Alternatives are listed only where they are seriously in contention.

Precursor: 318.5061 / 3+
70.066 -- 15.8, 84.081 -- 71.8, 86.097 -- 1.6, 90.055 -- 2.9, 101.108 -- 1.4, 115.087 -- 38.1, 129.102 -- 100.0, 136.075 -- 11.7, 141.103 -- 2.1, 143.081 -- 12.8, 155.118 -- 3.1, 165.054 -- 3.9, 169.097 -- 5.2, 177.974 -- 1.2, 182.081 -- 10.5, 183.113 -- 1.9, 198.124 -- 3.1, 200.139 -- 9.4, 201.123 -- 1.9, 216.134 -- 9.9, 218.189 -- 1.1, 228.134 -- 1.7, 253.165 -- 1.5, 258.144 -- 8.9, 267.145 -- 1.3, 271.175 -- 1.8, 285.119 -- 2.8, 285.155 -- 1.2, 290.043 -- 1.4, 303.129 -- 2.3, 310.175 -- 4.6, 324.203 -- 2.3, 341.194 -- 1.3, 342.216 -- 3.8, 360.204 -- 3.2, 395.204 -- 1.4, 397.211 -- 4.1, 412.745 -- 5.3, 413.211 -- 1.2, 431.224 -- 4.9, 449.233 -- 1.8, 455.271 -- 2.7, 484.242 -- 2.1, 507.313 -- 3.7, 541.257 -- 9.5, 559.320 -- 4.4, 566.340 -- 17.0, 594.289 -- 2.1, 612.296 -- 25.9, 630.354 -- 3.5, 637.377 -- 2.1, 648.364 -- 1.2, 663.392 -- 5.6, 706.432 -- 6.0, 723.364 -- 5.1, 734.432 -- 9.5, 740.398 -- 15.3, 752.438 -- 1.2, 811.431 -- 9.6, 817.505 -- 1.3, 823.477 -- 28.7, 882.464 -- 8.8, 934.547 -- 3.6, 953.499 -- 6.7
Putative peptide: AAAKAGSSKY
Confidence: very high, 99%
Modified residues: none
Chemical formula: C41H68N12O14
Calculated monoisotopic mass: 952.4978 Da
Explained intensity: 47%
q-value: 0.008
Taxon: Homo sapiens
Order not fixed by the main ion series: none
Identified fragments: 84.081 imm(K-NH3) | 101.108 imm(K) | 115.087 a2+ | 136.075 imm(Y) | 143.081 b2+ | 182.081 y1+ | 198.124 b5-H2O++ | 271.175 int(AAK) | 303.129 int(AGSS) | 310.175 y2+ | 324.203 b4-H2O+ | 342.216 b4+ | 397.211 y3+ | 484.242 y4+ | 541.257 y5+ | 594.289 y6-H2O+ | 612.296 y6+ | 723.364 y7-NH3+ | 740.398 y7+ | 811.431 y8+ | 882.464 y9+ | 953.499 precursor+

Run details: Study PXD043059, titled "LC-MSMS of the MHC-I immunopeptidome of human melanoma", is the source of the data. Material from Homo sapiens was analysed. Experimental condition: extract: MHC class I immunoprecipitated peptides. The experiment did not involve protease digestion of the sample. The instrument used was orbitrap.